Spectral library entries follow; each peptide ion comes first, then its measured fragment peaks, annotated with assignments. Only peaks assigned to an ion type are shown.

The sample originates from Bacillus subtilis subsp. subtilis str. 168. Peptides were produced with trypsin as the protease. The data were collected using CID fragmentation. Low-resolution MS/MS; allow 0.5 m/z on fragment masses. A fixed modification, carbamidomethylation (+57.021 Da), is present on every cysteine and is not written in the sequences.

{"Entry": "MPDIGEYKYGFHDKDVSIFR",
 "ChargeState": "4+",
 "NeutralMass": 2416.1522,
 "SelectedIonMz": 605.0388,
 "masses": [495.46,522.21,592.59,654.55,692.33,730.77,736.43,763.12],
 "heights": [2,2,11,6,7,12,2,100],
 "assignment": ["y12^3","y4","y14^3","y16^3","y17^3","y18^3","y6","y19^3"]}
Match probability: 99%

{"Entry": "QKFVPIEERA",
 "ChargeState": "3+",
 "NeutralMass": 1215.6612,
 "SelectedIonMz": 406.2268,
 "masses": [357.47,358.17,375.19,480.76,485.29,503.15,504.24,505.25,583.33,584.38,600.42,617.36,618.35],
 "heights": [86,10,18,3,10,14,100,14,11,4,31,13,3],
 "assignment": ["b6^2","y3-NH3 or y6^2","y3","y8^2","b4-H2O","b4","y4","y4 iso1","b5-NH3","b5-NH3 iso1","b5","y5","y5 iso1"]}
Match probability: 99%

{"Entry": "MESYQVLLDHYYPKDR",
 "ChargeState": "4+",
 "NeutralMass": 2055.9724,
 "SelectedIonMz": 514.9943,
 "masses": [261.08,547.53,599.97,604.01,642.97,660.66,709.87,738.45,774.17],
 "heights": [7,10,100,32,28,30,16,4,10],
 "assignment": ["b2","y8^2","y14^3 or b10-H2O^2","y9^2","y15^3","y10^2","y11^2","b6","y12^2"]}
Match probability: 99%